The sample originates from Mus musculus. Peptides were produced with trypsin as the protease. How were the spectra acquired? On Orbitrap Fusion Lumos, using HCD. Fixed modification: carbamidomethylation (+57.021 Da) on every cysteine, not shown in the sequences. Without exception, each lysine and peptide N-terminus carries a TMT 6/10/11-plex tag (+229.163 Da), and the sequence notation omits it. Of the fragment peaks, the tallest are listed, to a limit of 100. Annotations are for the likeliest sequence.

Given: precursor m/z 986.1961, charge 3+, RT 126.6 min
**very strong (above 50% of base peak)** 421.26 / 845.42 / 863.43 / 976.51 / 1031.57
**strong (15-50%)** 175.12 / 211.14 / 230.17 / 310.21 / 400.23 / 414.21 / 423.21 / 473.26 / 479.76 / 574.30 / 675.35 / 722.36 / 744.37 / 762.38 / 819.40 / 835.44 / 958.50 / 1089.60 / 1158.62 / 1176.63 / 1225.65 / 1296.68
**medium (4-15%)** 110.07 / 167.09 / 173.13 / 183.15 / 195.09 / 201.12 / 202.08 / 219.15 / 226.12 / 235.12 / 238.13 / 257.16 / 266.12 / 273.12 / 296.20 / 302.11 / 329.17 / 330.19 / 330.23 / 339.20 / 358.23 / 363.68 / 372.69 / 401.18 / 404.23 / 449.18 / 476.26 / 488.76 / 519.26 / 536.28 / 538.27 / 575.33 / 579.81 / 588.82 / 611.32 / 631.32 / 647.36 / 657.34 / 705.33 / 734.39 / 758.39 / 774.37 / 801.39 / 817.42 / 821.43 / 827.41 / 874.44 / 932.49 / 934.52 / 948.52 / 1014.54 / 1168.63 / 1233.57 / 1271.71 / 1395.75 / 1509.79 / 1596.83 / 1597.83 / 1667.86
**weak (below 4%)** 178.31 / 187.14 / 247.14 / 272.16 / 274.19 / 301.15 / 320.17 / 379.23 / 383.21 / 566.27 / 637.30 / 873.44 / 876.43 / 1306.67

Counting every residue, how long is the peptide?
Number of residues: 25.

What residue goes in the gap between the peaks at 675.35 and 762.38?
Delta = 87.03; match: serine (S) (residue mass 87.03).

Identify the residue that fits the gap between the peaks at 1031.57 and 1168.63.
A gap of 137.06 fits histidine (H), residue mass 137.06.

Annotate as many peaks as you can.
| m/z | ion |
|---|---|
| 175.12 | y(1) |
| 274.19 | y(2) |
| 421.26 | y(3) |
| 536.28 | y(4) |
| 722.36 | y(5) |
| 821.43 | y(6) |
| 934.52 | y(7) |
| 1031.57 | y(8) |
| 1168.63 | y(9) |
| 1225.65 | y(10) |
| 1296.68 | y(11) |
| 1395.75 | y(12) |
| 1509.79 | y(13) |
| 1596.83 | y(14) |
| 1667.86 | y(15) |
| 358.23 | b(1) |
| 473.26 | b(2) |
| 574.30 | b(3) |
| 675.35 | b(4) |
| 762.38 | b(5) |
| 863.43 | b(6) |
| 976.51 | b(7) |
| 1089.60 | b(8) |
| 1176.63 | b(9) |
| 257.16 | y(2)-17 |
| 404.23 | y(3)-17 |
| 519.26 | y(4)-17 |
| 705.33 | y(5)-17 |
| 1014.54 | y(8)-17 |
| 657.34 | b(4)-18 |
| 744.37 | b(5)-18 |
| 845.42 | b(6)-18 |
| 958.50 | b(7)-18 |
| 1158.62 | b(9)-18 |
| 1271.71 | b(10)-18 |
| 330.23 | a(1) |
| 647.36 | a(4) |
| 734.39 | a(5) |
| 835.44 | a(6) |
| 948.52 | a(7) |
| 167.09 | int. GH-28 |
| 173.13 | int. IS-28 |
| 183.15 | int. PL-28 |
| 195.09 | int. GH |
| 201.12 | int. IS |
| 202.08 | int. SN |
| 211.14 | int. PL |
| 219.15 | int. FV-28 |
| 235.12 | int. HP |
| 247.14 | int. FV |
| 266.12 | int. AGH |
| 272.16 | int. SIA |
| 273.12 | int. ASN |
| 301.15 | int. SNV |
| 302.11 | int. WD |
| 310.21 | int. PLV |
| 401.18 | int. VWD |
| 449.18 | int. WDF |
| 611.32 | int. PLVWD |
| 758.39 | int. PLVWDF |
| 110.07 | imm(H) |
| 230.17 | cleaved tag |
| 1597.83 | y(14) 13C |

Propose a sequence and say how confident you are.
QDTTSTIISIASNVAGHPLVWDFVR
Conf.: 99%

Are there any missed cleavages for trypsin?
None were missed.

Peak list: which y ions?
y1, y2, y3, y4, y5, y6, y7, y8, y9, y10, y11, y12, y13, y14 and y15.

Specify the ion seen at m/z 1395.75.
The peak at m/z 1395.75 is assigned to y(12), which represents the last 12 residues (VAGHPLVWDFVR), charge 1+.